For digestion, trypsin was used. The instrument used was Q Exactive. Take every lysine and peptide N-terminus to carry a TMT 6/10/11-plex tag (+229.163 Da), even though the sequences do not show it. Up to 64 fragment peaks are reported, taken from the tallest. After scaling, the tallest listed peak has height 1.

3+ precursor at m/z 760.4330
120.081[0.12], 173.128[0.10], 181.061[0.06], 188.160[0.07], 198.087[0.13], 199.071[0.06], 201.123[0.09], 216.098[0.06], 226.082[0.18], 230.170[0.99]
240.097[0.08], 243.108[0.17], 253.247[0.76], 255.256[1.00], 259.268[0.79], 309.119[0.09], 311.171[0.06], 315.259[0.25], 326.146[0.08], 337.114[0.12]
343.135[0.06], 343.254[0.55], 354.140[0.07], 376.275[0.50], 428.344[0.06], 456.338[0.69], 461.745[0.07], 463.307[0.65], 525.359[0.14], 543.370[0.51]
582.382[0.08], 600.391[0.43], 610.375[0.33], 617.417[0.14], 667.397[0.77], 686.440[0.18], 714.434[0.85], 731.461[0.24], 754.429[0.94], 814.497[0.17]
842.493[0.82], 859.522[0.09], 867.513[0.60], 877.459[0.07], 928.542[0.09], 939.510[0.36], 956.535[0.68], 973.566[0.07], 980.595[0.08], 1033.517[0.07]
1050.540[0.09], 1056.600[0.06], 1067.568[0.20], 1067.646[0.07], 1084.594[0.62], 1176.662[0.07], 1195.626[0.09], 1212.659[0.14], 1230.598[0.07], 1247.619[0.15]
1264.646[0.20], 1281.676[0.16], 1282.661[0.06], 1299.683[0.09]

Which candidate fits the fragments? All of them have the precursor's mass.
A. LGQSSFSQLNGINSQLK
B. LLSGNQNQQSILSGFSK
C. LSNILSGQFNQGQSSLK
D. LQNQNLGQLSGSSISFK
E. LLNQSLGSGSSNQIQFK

Pick B, LLSGNQNQQSILSGFSK. b and y ions that find a matching peak: 3 for A, 17 for B, 2 for C, 3 for D and 3 for E.

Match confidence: confident
Marked peaks: 230.170 [whole tag] | 754.429 [y5] | 714.434 [b5] | 842.493 [b6] | 667.397 [y4] | 456.338 [b2] | 956.535 [b7] | 463.307 [y2] | 1084.594 [b8] | 867.513 [y6] | 343.254 [b1] | 543.370 [b3] | 376.275 [y1] | 600.391 [b4] | 939.510 [b7-NH3] | 610.375 [y3] | 315.259 [a1] | 1067.568 [b8-NH3] | 686.440 [a5] | 243.108 [int(NQ)] | 814.497 [a6] | 1281.676 [b10-H2O] | 1212.659 [b9] | 525.359 [b3-H2O] | 198.087 [int(QS-H2O)] | 120.081 [immonium F] | 173.128 [int(LS-CO)] | 201.123 [int(LS)] | 928.542 [a7] | 1299.683 [b10] | 1195.626 [b9-NH3] | 582.382 [b4-H2O] | 980.595 [y7] | 428.344 [a2] | 1056.600 [a8] | 1282.661 [b10-NH3] | 216.098 [int(QS)]